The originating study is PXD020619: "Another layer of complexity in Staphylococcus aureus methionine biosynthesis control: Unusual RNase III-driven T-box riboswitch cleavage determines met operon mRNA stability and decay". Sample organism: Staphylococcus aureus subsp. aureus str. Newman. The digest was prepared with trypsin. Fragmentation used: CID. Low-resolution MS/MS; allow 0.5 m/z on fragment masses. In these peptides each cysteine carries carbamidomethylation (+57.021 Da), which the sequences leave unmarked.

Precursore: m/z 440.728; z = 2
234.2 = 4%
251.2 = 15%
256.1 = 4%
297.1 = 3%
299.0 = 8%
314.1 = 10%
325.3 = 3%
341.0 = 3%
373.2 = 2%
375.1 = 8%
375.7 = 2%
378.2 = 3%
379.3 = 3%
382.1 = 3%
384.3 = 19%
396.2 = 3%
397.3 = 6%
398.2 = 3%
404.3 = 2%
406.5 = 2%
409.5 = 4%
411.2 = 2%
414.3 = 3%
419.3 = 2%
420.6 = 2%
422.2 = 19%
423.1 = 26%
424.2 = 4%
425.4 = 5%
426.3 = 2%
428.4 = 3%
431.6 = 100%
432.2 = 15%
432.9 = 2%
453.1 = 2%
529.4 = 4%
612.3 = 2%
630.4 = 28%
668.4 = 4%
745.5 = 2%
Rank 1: IHTTNER[Label:13C(6)15N(4)] [secure, 99%]
Elemental formula: C29[13C]6H59N9[15N]4O13
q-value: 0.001
Protein's organism: Staphylococcus aureus
Observed mass: 879.441 Da
Residues the ladder does not order: E6-R7
Peak labels: b2 at 251.2, y2 at 314.1, y6 2+ at 384.3, y3-NH3 at 411.2, y3 at 428.4, precursor-H2O 2+ at 431.6, y4 at 529.4, y5-H2O at 612.3, y5 at 630.4, a6 at 668.4